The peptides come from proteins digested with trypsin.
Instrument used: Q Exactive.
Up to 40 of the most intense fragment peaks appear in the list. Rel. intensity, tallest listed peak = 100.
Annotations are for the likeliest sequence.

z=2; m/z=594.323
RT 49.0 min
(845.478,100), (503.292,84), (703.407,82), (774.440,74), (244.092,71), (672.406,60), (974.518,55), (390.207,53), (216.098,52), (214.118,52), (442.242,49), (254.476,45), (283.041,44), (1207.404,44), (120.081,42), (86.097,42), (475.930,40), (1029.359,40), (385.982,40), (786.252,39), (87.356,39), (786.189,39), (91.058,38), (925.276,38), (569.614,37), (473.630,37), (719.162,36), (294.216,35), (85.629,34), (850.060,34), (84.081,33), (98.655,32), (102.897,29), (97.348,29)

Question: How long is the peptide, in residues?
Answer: The peptide is 11 residues long.

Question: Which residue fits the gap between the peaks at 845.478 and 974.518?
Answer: A gap of 129.040 fits glutamate (E), residue mass 129.043.

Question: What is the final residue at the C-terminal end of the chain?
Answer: Arginine, i.e. R.

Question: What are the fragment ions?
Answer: y3 390.21 | y4 503.29 | y6 703.41 | y7 774.44 | y8 845.48 | y9 974.52 | b2 214.12 | imm L/I 86.10

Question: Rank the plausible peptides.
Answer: VNEAASLISQR, near certain